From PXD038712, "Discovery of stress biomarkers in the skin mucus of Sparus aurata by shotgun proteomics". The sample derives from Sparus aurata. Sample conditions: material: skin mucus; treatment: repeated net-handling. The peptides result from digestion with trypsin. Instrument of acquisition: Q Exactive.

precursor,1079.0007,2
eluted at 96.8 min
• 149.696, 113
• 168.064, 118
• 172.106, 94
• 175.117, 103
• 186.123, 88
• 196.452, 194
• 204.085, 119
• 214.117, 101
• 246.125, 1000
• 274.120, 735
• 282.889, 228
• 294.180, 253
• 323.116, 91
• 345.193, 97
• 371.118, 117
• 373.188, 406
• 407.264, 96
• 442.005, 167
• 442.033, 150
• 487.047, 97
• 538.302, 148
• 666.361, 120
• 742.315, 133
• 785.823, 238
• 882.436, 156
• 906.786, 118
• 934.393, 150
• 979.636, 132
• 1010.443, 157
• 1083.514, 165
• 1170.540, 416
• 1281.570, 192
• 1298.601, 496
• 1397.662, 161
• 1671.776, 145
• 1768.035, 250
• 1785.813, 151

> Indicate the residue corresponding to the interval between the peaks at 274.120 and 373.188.
Between the peaks lies a gap of 99.068, matching valine (V), for which the residue mass is 99.068.

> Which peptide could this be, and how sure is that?
C[Carbamidomethyl]LVNGDTVQSSNTDQMIFK
Posterior probability: 99%

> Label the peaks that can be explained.
| m/z | ion |
|---|---|
| 294.180 | y2 |
| 407.264 | y3 |
| 538.302 | y4 |
| 666.361 | y5 |
| 882.436 | y7 |
| 1083.514 | y9 |
| 1170.540 | y10 |
| 1298.601 | y11 |
| 1397.662 | y12 |
| 274.120 | b2 |
| 373.188 | b3 |
| 1281.570 | y11-NH3 |
| 742.315 | b7-H2O |
| 246.125 | a2 |
| 345.193 | a3 |
| 186.123 | internal VN-CO |
| 214.117 | internal VN |

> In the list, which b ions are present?
b2 and b3.

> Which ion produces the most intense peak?
You are looking at a2 at m/z 246.125, which corresponds to the first 2 residues (CL), charge 1+, minus CO.